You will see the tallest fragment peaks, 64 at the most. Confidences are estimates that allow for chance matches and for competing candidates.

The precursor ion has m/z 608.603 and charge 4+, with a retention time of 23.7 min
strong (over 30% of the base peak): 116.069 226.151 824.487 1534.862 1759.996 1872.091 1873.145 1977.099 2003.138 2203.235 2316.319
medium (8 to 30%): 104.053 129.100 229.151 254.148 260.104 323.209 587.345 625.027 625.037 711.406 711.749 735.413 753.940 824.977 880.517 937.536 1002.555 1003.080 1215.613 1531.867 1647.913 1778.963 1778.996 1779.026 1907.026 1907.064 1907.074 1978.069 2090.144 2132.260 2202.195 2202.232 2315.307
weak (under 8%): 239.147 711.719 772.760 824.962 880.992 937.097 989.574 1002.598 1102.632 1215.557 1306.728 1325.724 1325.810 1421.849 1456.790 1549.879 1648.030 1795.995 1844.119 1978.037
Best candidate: PKPPKPVSKMRMATPLLMQALP
P(correct): 0.90
Theoretical neutral mass: 2430.3677 Da | Intensity explained: 45% | Bond coverage: 9 of 21 | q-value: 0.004 | Protein: HLA class II histocompatibility antigen gamma chain (CD74, P04233) | Position in protein: 98-119 | Taxon: Homo sapiens | Neutral mass: 2430.383 Da | Order not fixed by the main ion series: P1-K2, P4-T14, P15-L16
Fragment assignments:
| m/z | ion |
|---|---|
| 104.053 | imm(M) |
| 116.069 | y1 |
| 226.151 | b2 |
| 229.151 | y2 |
| 260.104 | int MQ |
| 323.209 | b3 |
| 587.345 | b16^3+ |
| 625.037 | b17^3+ |
| 711.406 | b19^3+ |
| 711.749 | b19^3+ iso1 |
| 772.760 | b21^3+ |
| 880.517 | b16^2+ |
| 1002.555 | b18^2+ |
| 1531.867 | b14-H2O |
| 1549.879 | b14 |
| 1759.996 | b16 |
| 1873.145 | b17 |
| 2132.260 | b19 |
| 2203.235 | b20 |
| 2316.319 | b21 |

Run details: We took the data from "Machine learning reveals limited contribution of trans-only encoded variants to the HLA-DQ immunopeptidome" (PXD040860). The sample comes from Homo sapiens. Sample conditions: run type: fraction series; strain: IHW09023; material: HLA-homozygous B lymphoblastoid cells; medium: RPMI with 15% fetal bovine serum and sodium pyruvate; extract: HLA-DQ-bound peptides (SPVL3 antibody affinity eluate); fraction: RP-HPLC fraction 27. No enzymatic digestion preceded the measurement of these peptides. Spectra were acquired on TripleTOF 5600.